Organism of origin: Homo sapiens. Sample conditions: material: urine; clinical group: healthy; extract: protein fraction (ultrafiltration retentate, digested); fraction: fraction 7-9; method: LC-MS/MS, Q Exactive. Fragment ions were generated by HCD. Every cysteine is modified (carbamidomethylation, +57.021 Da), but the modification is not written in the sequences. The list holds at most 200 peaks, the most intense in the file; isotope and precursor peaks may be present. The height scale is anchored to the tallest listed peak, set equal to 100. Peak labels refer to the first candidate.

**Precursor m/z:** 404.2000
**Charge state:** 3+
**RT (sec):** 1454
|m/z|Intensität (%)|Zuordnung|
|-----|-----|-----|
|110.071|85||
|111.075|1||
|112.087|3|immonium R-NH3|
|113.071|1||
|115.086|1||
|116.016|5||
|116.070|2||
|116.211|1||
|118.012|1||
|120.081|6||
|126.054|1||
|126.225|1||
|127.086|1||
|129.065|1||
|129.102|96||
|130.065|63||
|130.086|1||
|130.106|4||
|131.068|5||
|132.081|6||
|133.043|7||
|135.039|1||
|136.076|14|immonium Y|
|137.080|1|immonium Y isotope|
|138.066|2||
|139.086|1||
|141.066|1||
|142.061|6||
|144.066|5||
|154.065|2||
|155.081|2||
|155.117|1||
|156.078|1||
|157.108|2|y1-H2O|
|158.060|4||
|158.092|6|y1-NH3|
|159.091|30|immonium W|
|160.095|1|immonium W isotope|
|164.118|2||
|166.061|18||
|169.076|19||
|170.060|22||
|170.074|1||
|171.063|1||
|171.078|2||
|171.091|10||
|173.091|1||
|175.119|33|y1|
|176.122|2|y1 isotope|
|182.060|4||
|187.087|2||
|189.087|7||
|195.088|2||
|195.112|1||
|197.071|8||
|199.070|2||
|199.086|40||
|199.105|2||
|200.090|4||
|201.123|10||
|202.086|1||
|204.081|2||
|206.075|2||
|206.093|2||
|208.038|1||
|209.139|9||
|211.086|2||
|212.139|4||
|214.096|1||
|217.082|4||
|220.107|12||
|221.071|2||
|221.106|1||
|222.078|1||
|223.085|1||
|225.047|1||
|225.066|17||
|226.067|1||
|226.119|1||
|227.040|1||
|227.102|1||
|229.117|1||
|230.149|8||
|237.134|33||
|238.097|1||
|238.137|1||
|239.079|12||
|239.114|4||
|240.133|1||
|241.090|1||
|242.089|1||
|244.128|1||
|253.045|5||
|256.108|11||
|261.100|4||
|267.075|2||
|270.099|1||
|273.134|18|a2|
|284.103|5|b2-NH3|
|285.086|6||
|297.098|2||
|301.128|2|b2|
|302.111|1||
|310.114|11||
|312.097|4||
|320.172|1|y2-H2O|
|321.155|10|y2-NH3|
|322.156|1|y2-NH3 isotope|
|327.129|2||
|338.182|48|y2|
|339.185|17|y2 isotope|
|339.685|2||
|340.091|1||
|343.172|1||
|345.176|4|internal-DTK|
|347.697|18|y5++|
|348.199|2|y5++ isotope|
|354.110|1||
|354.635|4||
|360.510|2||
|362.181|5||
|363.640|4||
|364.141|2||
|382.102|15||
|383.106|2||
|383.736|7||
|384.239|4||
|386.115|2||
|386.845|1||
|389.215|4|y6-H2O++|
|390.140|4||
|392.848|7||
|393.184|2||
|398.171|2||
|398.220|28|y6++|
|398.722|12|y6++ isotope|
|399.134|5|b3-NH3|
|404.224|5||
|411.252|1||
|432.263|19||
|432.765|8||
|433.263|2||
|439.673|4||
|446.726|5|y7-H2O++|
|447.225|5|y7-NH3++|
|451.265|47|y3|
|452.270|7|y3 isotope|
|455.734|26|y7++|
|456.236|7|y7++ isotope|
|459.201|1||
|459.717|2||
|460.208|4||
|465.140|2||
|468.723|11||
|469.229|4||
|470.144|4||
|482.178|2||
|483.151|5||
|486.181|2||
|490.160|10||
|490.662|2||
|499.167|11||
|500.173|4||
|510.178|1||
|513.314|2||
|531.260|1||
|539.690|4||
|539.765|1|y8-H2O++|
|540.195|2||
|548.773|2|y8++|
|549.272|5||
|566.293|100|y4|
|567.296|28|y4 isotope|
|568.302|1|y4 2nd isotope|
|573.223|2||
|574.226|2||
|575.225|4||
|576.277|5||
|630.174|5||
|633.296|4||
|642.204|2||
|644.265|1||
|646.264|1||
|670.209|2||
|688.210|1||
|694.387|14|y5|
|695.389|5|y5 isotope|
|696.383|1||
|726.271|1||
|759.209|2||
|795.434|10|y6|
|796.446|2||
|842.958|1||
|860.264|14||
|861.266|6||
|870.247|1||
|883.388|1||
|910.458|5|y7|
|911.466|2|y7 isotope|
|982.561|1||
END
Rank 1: NWDTKDIYR
Confidence: secure, 99%
Mods: none
Molecular formula: C54H79N15O17
Monoisotopic mass: 1209.5778 Da
Intensity explained: 37%
Cleavages seen: 8 of 8
Species: Homo sapiens
Neutral mass: 1209.578 Da
Order taken from the database: none